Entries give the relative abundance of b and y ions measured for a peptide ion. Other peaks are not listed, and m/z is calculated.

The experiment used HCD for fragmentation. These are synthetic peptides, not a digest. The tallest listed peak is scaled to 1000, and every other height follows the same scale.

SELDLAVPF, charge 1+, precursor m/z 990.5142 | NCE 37
- Ion at 166.086, int. 17 (y(1)+)
- Ion at 217.082, int. 1000 (b(2)+)
- Ion at 263.139, int. 534 (y(2)+)
- Ion at 330.166, int. 341 (b(3)+)
- Ion at 362.207, int. 44 (y(3)+)
- Ion at 445.193, int. 659 (b(4)+)
- Ion at 558.277, int. 133 (b(5)+)
- Ion at 629.314, int. 116 (b(6)+)

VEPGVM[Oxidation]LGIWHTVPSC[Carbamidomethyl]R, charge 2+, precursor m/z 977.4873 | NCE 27
- Ion at 175.119, int. 12 (y(1)+)
- Ion at 229.118, int. 13 (b(2)+)
- Ion at 482.261, int. 13 (b(5)+)
- Ion at 519.234, int. 214 (y(4)+)
- Ion at 618.303, int. 34 (y(5)+)
- Ion at 618.316, int. 34 (b(11)++)
- Ion at 629.296, int. 6 (b(6)+)
- Ion at 719.350, int. 38 (y(6)+)
- Ion at 736.860, int. 21 (y(12)++)
- Ion at 742.380, int. 18 (b(7)+)
- Ion at 799.402, int. 4 (b(8)+)
- Ion at 856.409, int. 66 (y(7)+)
- Ion at 863.432, int. 1000 (y(15)++)
- Ion at 912.486, int. 29 (b(9)+)
- Ion at 927.953, int. 27 (y(16)++)
- Ion at 1042.489, int. 65 (y(8)+)
- Ion at 1098.565, int. 14 (b(10)+)
- Ion at 1155.573, int. 15 (y(9)+)
- Ion at 1212.594, int. 41 (y(10)+)
- Ion at 1235.624, int. 16 (b(11)+)
- Ion at 1325.678, int. 22 (y(11)+)
- Ion at 1336.672, int. 16 (b(12)+)
- Ion at 1435.740, int. 52 (b(13)+)
- Ion at 1472.714, int. 21 (y(12)+)

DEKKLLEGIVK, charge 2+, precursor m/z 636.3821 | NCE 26
- Ion at 147.113, int. 469 (y(1)+)
- Ion at 245.077, int. 148 (b(2)+)
- Ion at 246.181, int. 308 (y(2)+)
- Ion at 373.172, int. 97 (b(3)+)
- Ion at 416.287, int. 255 (y(4)+)
- Ion at 450.300, int. 29 (y(8)++)
- Ion at 501.267, int. 225 (b(4)+)
- Ion at 513.795, int. 91 (b(9)++)
- Ion at 514.347, int. 1000 (y(9)++)
- Ion at 545.329, int. 136 (y(5)+)
- Ion at 563.329, int. 113 (b(10)++)
- Ion at 578.869, int. 752 (y(10)++)
- Ion at 614.351, int. 228 (b(5)+)
- Ion at 658.413, int. 299 (y(6)+)
- Ion at 727.435, int. 87 (b(6)+)
- Ion at 771.497, int. 582 (y(7)+)
- Ion at 856.477, int. 119 (b(7)+)
- Ion at 899.592, int. 525 (y(8)+)
- Ion at 1026.583, int. 219 (b(9)+)
- Ion at 1125.651, int. 183 (b(10)+)

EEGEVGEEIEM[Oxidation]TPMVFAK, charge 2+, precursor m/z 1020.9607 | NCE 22
- Ion at 147.113, int. 152 (y(1)+)
- Ion at 218.150, int. 363 (y(2)+)
- Ion at 259.092, int. 89 (b(2)+)
- Ion at 316.114, int. 103 (b(3)+)
- Ion at 365.218, int. 652 (y(3)+)
- Ion at 445.157, int. 198 (b(4)+)
- Ion at 464.287, int. 118 (y(4)+)
- Ion at 544.225, int. 474 (b(5)+)
- Ion at 601.246, int. 151 (b(6)+)
- Ion at 692.380, int. 350 (y(6)+)
- Ion at 730.289, int. 231 (b(7)+)
- Ion at 749.352, int. 91 (y(13)++)
- Ion at 793.428, int. 186 (y(7)+)
- Ion at 798.886, int. 222 (y(14)++)
- Ion at 859.332, int. 271 (b(8)+)
- Ion at 891.918, int. 232 (y(16)++)
- Ion at 940.463, int. 427 (y(8)+)
- Ion at 972.416, int. 380 (b(9)+)
- Ion at 1069.506, int. 1000 (y(9)+)
- Ion at 1101.458, int. 121 (b(10)+)
- Ion at 1182.590, int. 614 (y(10)+)
- Ion at 1311.632, int. 497 (y(11)+)
- Ion at 1349.541, int. 56 (b(12)+)
- Ion at 1440.675, int. 219 (y(12)+)
- Ion at 1497.696, int. 935 (y(13)+)
- Ion at 1596.765, int. 222 (y(14)+)
- Ion at 1676.703, int. 149 (b(15)+)
- Ion at 1823.771, int. 98 (b(16)+)

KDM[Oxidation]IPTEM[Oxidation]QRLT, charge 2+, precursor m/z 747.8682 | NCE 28
- Ion at 120.066, int. 5 (y(1)+)
- Ion at 244.129, int. 179 (b(2)+)
- Ion at 389.251, int. 29 (y(3)+)
- Ion at 391.165, int. 152 (b(3)+)
- Ion at 496.247, int. 75 (y(8)++)
- Ion at 504.249, int. 459 (b(4)+)
- Ion at 517.309, int. 29 (y(4)+)
- Ion at 552.790, int. 13 (y(9)++)
- Ion at 601.301, int. 14 (b(5)+)
- Ion at 626.307, int. 20 (y(10)++)
- Ion at 631.797, int. 83 (b(10)++)
- Ion at 664.345, int. 78 (y(5)+)
- Ion at 688.339, int. 151 (b(11)++)
- Ion at 702.349, int. 38 (b(6)+)
- Ion at 793.387, int. 34 (y(6)+)
- Ion at 831.392, int. 30 (b(7)+)
- Ion at 894.435, int. 45 (y(7)+)
- Ion at 978.427, int. 5 (b(8)+)
- Ion at 991.488, int. 1000 (y(8)+)
- Ion at 1104.572, int. 65 (y(9)+)
- Ion at 1106.486, int. 5 (b(9)+)
- Ion at 1251.607, int. 44 (y(10)+)
- Ion at 1366.634, int. 29 (y(11)+)

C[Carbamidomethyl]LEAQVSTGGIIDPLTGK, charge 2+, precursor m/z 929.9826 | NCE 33
- Ion at 147.113, int. 22 (y(1)+)
- Ion at 204.134, int. 73 (y(2)+)
- Ion at 274.122, int. 341 (b(2)+)
- Ion at 305.182, int. 178 (y(3)+)
- Ion at 403.165, int. 441 (b(3)+)
- Ion at 418.266, int. 34 (y(4)+)
- Ion at 474.202, int. 163 (b(4)+)
- Ion at 515.319, int. 1000 (y(5)+)
- Ion at 602.260, int. 125 (b(5)+)
- Ion at 630.346, int. 203 (y(6)+)
- Ion at 701.329, int. 89 (b(6)+)
- Ion at 743.430, int. 112 (y(7)+)
- Ion at 788.361, int. 10 (b(7)+)
- Ion at 856.514, int. 10 (y(8)+)
- Ion at 913.535, int. 72 (y(9)+)
- Ion at 970.557, int. 147 (y(10)+)
- Ion at 1003.451, int. 8 (b(10)+)
- Ion at 1071.604, int. 115 (y(11)+)
- Ion at 1158.636, int. 319 (y(12)+)
- Ion at 1257.705, int. 132 (y(13)+)
- Ion at 1385.763, int. 40 (y(14)+)
- Ion at 1456.801, int. 42 (y(15)+)
- Ion at 1585.843, int. 21 (y(16)+)

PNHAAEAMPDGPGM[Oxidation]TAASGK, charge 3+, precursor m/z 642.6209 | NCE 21
- Ion at 147.113, int. 9 (y(1)+)
- Ion at 204.134, int. 22 (y(2)+)
- Ion at 291.166, int. 37 (y(3)+)
- Ion at 310.643, int. 8 (b(6)++)
- Ion at 346.162, int. 106 (b(7)++)
- Ion at 362.203, int. 23 (y(4)+)
- Ion at 411.682, int. 129 (b(8)++)
- Ion at 418.203, int. 145 (y(9)++)
- Ion at 420.199, int. 11 (b(4)+)
- Ion at 433.241, int. 16 (y(5)+)
- Ion at 446.713, int. 148 (y(10)++)
- Ion at 460.208, int. 15 (b(9)++)
- Ion at 491.236, int. 12 (b(5)+)
- Ion at 517.722, int. 50 (b(10)++)
- Ion at 534.288, int. 30 (y(6)+)
- Ion at 546.232, int. 68 (b(11)++)
- Ion at 552.753, int. 1000 (y(12)++)
- Ion at 618.273, int. 58 (y(13)++)
- Ion at 620.279, int. 33 (b(6)+)
- Ion at 623.269, int. 12 (b(13)++)
- Ion at 653.792, int. 12 (y(14)++)
- Ion at 681.324, int. 21 (y(7)+)
- Ion at 691.316, int. 220 (b(7)+)
- Ion at 696.787, int. 21 (b(14)++)
- Ion at 738.345, int. 23 (y(8)+)
- Ion at 818.348, int. 26 (b(17)++)
- Ion at 822.356, int. 511 (b(8)+)
- Ion at 835.398, int. 91 (y(9)+)
- Ion at 861.864, int. 15 (b(18)++)
- Ion at 892.419, int. 53 (y(10)+)
- Ion at 1007.446, int. 46 (y(11)+)
- Ion at 1034.436, int. 28 (b(10)+)
- Ion at 1091.458, int. 36 (b(11)+)
- Ion at 1104.499, int. 186 (y(12)+)